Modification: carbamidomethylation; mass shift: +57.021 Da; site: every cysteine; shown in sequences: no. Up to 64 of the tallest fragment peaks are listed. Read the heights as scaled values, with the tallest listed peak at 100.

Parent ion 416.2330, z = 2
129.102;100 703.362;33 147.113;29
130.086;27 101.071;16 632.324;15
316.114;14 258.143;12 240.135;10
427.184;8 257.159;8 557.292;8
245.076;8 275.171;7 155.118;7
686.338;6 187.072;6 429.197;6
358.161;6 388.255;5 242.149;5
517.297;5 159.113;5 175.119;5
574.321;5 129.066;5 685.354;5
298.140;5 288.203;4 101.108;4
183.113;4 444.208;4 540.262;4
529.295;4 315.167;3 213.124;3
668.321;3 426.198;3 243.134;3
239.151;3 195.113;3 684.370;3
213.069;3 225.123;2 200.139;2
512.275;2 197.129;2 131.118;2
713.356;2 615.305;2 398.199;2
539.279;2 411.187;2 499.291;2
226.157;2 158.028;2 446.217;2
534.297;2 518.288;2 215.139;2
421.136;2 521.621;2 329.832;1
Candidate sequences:
1. KADELQK	99%
Calculated mass: 830.4498 Da
Precursor mass error: +2.0 ppm
Cleavages seen: 6 of 6
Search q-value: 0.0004
From protein: Nucleobindin-2 (NUCB2, P80303)
Position in protein: 364-370
Residues the ladder does not order: none
Assigned peaks: 147.113 is y1 +K | 275.171 is y2 +Q | 388.255 is y3 +L | 517.297 is y4 +E | 632.324 is y5 +D | 703.362 is y6 +A | 200.139 is b2 +KA | 315.167 is b3 +D | 444.208 is b4 +E | 557.292 is b5 +L | 685.354 is b6 +Q | 129.102 is y1-H2O | 130.086 is y1-NH3 | 257.159 is y2-H2O | 258.143 is y2-NH3 | 499.291 is y4-H2O | 686.338 is y6-NH3 | 183.113 is b2-NH3 | 298.140 is b3-NH3 | 426.198 is b4-H2O | 427.184 is b4-NH3 | 539.279 is b5-H2O | 540.262 is b5-NH3 | 668.321 is b6-NH3 | 101.108 is a1 | 529.295 is a5 | 187.072 is AD internal | 215.139 is EL-CO internal | 225.123 is EL-H2O internal | 242.149 is LQ internal | 243.134 is EL internal | 245.076 is DE internal | 316.114 is ADE internal | 358.161 is DEL internal | 429.197 is ADEL internal | 101.071 is imm Q

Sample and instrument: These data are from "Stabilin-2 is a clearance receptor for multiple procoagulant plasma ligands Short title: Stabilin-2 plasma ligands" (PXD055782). Organism of origin: Homo sapiens. Conditions of this sample: material: cultured cells incubated with human plasma; treatment: human plasma and biotin (TurboID proximity labeling); extract: streptavidin pull-down of biotinylated proteins. Proteolysis was carried out with trypsin. Which instrument and fragmentation? Q Exactive and HCD.